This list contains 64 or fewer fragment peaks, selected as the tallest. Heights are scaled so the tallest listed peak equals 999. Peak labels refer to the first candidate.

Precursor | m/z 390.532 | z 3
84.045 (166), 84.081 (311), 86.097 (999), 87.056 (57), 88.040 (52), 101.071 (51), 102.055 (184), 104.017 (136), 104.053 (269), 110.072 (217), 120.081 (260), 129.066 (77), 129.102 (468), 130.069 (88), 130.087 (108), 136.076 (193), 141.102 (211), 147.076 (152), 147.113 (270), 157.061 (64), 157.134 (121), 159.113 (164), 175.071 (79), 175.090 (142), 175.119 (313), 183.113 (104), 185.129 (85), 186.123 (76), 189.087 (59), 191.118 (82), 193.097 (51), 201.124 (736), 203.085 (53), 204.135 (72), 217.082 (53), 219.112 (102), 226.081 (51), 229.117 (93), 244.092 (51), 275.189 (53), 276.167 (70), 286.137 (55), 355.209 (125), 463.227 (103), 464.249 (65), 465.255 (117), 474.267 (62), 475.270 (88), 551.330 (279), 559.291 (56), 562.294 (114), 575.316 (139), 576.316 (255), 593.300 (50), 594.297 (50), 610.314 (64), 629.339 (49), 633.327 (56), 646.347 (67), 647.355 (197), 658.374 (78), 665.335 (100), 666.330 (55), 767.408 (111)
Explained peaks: 147.113 [y1] | 355.209 [y3] | 551.330 [y5] | 276.167 [y5^2] | 767.408 [y7] | 229.117 [b2] | 129.102 [y1-H2O] | 130.087 [y1-NH3] | 88.040 [a1] | 201.124 [a2] | 463.227 [internal EPVH] | 84.045 [imm E-H2O] | 84.081 [imm K-NH3] | 86.097 [imm L/I] | 102.055 [imm E] | 110.072 [imm H]
Candidate peptides:
  DLSSSEPVHAK: 0.99
PTMs: none
Backbone bonds with an ion: 5 of 10
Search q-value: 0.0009
From protein: Nucleolar complex protein 3 homolog (NOC3L, Q8WTT2)
Organism: Homo sapiens

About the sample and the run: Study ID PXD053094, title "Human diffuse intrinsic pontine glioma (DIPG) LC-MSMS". Organism of origin: Homo sapiens. The study examines how H3.3K27M oncohistones drive CREB5/ID1 expression to sustain stem-like states in diffuse intrinsic pontine glioma cells, and how CREB5 cooperates with BRG1. Flag-tag immunoprecipitation coupled with mass spectrometry was used to identify interaction partners of a Flag-tagged bait, compared with an empty-vector control. Protein digestion was performed with trypsin. MS instrument: Q Exactive HF | fragmentation: HCD.